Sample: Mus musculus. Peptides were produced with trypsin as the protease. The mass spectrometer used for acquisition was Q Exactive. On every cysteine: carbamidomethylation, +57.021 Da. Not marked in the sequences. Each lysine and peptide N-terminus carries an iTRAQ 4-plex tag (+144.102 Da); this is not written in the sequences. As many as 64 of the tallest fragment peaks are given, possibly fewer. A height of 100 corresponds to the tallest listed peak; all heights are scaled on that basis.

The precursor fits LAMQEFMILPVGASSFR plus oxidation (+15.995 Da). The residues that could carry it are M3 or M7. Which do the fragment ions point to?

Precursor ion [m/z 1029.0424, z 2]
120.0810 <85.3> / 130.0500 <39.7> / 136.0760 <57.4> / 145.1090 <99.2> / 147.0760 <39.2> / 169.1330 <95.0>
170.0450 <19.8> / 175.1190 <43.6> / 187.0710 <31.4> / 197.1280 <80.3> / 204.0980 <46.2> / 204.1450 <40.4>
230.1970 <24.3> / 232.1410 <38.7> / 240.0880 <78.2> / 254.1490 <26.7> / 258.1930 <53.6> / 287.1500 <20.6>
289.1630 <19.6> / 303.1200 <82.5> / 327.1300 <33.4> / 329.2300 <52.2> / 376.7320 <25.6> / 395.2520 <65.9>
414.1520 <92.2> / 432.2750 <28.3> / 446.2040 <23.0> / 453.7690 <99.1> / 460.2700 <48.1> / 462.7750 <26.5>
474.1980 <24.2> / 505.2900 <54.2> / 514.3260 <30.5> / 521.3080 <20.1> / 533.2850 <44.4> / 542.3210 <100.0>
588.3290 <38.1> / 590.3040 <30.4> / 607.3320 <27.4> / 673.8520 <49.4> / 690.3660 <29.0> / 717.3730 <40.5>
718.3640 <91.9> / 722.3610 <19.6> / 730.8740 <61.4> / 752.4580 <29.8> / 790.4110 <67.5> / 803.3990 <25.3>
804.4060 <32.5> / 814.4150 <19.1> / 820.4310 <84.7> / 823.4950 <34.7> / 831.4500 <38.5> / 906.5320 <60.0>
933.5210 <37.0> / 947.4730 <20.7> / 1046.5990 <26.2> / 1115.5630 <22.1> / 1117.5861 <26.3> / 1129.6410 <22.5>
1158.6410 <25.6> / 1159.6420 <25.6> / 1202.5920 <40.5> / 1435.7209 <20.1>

Placement on M7 fits b3 at 460.2700, b4 at 588.3290 and b5 at 717.3730; placement on M3 does not. Position of the modification: M7. Written out: LAMQEFM[Oxidation]ILPVGASSFR.

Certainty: 90%
Interpreted peaks:
ion	m/z
imm F	120.0810
whole tag	145.1090
y1	175.1190
a1	230.1970
internal PVG	254.1490
b1	258.1930
b2	329.2300
a3	432.2750
b3	460.2700
b4	588.3290
b5	717.3730
y8-NH3	803.3990
y8	820.4310
y9	933.5210
b7-CH4SO	947.4730
y10	1046.5990
y11-CH4SO	1129.6410